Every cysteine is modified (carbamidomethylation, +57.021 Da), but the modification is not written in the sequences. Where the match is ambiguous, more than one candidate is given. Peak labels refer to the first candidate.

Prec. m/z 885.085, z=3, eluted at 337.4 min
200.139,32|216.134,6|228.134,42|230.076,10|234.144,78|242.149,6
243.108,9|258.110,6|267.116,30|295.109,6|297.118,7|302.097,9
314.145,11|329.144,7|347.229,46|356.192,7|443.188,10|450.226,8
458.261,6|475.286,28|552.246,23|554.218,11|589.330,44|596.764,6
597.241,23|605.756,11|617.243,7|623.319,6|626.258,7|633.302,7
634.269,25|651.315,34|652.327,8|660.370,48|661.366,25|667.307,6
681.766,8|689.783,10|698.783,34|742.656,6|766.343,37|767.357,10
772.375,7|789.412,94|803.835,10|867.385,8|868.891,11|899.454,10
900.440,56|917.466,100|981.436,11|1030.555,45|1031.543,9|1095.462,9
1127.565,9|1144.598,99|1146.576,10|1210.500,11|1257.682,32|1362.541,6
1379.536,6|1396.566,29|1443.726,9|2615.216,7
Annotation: 234.144 = y2+ +SK, 347.229 = y3+ +I, 475.286 = y4+ +Q, 589.330 = y5+ +N, 660.370 = y6+ +A, 789.412 = y7+ +E, 917.466 = y8+ +Q, 1030.555 = y9+ +I, 1144.598 = y10+ +N, 1257.682 = y11+ +I, 1443.726 = y13+ +GE, 295.109 = b2+ +M[Oxidation]F, 552.246 = b4+ +KE, 651.315 = b5+ +V, 766.343 = b6+ +D, 867.385 = b7+ +T, 981.436 = b8+ +N, 1095.462 = b9+ +N, 1210.500 = b10+ +D, 605.756 = b10++, 634.269 = b11++ +G, 1396.566 = b12+ +E, 698.783 = b12++, 868.891 = b15++ +INI, 216.134 = y2-H2O+, 458.261 = y4-NH3+, 772.375 = y7-NH3+, 899.454 = y8-H2O+, 900.440 = y8-NH3+, 450.226 = y8-H2O++, 1127.565 = y10-NH3+, 633.302 = b5-H2O+, 597.241 = b10-NH3++, 1379.536 = b12-NH3+, 689.783 = b12-H2O++, 803.835 = b14-NH3++, 267.116 = a2+, 623.319 = a5+, 200.139 = internal IN-CO, 228.134 = internal IN, 230.076 = internal ND, 242.149 = internal IQ, 243.108 = internal NQ, 258.110 = internal QE, 302.097 = internal DGE, 314.145 = internal ANQ, 329.144 = internal QEA, 356.192 = internal NIQ, 443.188 = internal QEAN
Assignment: M[Oxidation]FKEVDTNNDGEINIQEANQISK
Certainty: 0.99
PTMs: oxidation on M1; Chemical formula: C110H177N31O43S; Measured neutral mass: 2652.233 Da; Stretches of unproven order: M1-F2, K3-E4, S22-K23

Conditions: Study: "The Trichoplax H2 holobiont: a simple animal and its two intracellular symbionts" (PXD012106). Sample origin: Trichoplax sp. H2. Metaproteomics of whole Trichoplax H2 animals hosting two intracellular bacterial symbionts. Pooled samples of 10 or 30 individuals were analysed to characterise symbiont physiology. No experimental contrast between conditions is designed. Recorded for this sample: material: whole animals. Proteolytic enzyme: trypsin. MS instrument: Q Exactive | fragmentation: HCD.